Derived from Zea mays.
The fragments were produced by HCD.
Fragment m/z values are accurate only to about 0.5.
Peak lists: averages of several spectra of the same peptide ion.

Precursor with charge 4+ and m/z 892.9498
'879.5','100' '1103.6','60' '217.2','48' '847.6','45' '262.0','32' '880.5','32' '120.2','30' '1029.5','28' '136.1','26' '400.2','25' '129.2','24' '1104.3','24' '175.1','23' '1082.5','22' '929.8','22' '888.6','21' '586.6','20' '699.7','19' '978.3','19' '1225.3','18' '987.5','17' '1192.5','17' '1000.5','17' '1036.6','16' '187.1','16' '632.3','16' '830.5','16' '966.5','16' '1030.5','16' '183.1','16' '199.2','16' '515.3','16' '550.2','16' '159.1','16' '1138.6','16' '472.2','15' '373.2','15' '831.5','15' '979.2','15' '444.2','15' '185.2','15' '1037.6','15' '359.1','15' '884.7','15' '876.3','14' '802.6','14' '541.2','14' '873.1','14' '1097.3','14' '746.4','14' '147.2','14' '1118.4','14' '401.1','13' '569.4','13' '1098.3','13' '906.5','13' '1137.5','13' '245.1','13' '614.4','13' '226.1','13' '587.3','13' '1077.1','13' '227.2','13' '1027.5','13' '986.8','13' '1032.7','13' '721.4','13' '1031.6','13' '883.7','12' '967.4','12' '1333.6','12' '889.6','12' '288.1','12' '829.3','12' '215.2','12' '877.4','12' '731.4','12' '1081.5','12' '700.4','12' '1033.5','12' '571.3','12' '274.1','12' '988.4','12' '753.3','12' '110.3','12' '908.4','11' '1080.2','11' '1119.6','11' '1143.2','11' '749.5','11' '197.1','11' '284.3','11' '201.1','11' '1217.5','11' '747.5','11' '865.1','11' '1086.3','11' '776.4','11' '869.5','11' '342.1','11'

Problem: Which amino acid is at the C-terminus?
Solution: Arginine [R].

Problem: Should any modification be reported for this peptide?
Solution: Yes, modified as follows: oxidation on M1 and oxidation on M26.

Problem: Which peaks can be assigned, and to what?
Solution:
- 175.1: y1
- 274.1: y2
- 373.2: y3
- 444.2: y4
- 632.3: y6
- 1118.4: y10
- 802.6: y15(2+)
- 879.5: y17(2+)
- 1036.6: y20(2+)
- 1086.3: y21(2+)
- 1225.3: y23(2+)
- 262.0: b2
- 359.1: b3
- 472.2: b4
- 571.3: b5
- 749.5: b13(2+)
- 906.5: b16(2+)
- 245.1: b2-NH3
- 342.1: b3-NH3
- 120.2: a1
- 1103.6: y31(3+) or b10-NH3
- 888.6: precursor-H2O(4+)
- 110.3: imm(H)
- 136.1: imm(Y)
- 1119.6: y10+i

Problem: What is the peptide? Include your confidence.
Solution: M[Oxidation]NPLVSVLHLYDVVNTPGVTADVSHM[Oxidation]DTSAVVR (confidence 0.99)

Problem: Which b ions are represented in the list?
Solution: b2, b3, b4, b5, b13 and b16.

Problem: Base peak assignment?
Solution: The ion y17(2+) gives the peak at m/z 879.5; it corresponds to the last 17 residues (PGVTADVSHMDTSAVVR), charge 2+.

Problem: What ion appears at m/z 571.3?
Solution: Ion: b5. m/z: 571.3. Corresponds to the first 5 residues (MNPLV), charge 1+.